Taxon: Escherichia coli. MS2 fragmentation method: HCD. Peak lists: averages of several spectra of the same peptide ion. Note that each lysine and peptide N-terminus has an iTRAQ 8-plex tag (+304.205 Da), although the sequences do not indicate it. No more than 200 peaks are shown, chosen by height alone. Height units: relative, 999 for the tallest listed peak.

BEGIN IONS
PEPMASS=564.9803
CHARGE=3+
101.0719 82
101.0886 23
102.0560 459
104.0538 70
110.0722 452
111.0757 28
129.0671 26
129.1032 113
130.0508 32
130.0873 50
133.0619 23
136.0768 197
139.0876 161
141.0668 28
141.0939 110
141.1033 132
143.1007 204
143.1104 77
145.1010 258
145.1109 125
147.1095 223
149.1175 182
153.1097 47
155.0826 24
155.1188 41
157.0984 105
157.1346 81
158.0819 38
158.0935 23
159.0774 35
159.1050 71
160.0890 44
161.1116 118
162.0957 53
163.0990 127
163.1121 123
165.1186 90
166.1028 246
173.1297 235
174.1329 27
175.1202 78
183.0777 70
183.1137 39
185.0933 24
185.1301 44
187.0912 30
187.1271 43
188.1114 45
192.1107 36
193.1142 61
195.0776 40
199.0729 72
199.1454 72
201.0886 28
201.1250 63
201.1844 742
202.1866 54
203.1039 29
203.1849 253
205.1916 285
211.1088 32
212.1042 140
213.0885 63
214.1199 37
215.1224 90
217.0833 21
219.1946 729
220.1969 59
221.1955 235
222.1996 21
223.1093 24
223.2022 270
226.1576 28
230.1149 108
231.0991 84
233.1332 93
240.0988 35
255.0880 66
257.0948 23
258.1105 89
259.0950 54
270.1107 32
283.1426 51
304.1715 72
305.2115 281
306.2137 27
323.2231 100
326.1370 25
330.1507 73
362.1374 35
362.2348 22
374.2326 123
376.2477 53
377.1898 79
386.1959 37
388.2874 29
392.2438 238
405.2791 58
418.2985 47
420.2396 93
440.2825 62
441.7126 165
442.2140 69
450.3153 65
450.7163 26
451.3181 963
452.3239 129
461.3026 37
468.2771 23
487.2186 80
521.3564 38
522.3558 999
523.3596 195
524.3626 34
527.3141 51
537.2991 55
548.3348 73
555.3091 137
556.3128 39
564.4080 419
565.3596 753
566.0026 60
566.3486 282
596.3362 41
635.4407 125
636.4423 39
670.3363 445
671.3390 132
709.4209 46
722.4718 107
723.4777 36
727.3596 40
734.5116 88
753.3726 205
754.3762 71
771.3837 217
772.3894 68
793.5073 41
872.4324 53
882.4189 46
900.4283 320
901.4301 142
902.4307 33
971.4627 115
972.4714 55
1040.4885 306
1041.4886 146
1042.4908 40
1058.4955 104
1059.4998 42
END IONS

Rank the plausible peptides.
SYDTEASIAK, 0.99

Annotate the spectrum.
102.06 -> immonium E | 136.08 -> immonium Y | 305.21 -> tag ion | 306.21 -> tag ion 13C | 392.24 -> b1+ | 451.32 -> y1+ | 452.32 -> y1+ 13C | 522.36 -> y2+ | 523.36 -> y2+ 13C | 524.36 -> y2+ 13C2 | 527.31 -> a2+ | 537.30 -> b2-H2O+ | 555.31 -> b2+ | 556.31 -> b2+ 13C | 635.44 -> y3+ | 636.44 -> y3+ 13C | 670.34 -> b3+ | 671.34 -> b3+ 13C | 722.47 -> y4+ | 723.48 -> y4+ 13C | 753.37 -> b4-H2O+ | 754.38 -> b4-H2O+ 13C | 771.38 -> b4+ | 772.39 -> b4+ 13C | 793.51 -> y5+ | 872.43 -> a5+ | 882.42 -> b5-H2O+ | 900.43 -> b5+ | 901.43 -> b5+ 13C | 902.43 -> b5+ 13C2 | 971.46 -> b6+ | 972.47 -> b6+ 13C | 1040.49 -> b7-H2O+ | 1041.49 -> b7-H2O+ 13C | 1042.49 -> b7-H2O+ 13C2 | 1058.50 -> b7+ | 1059.50 -> b7+ 13C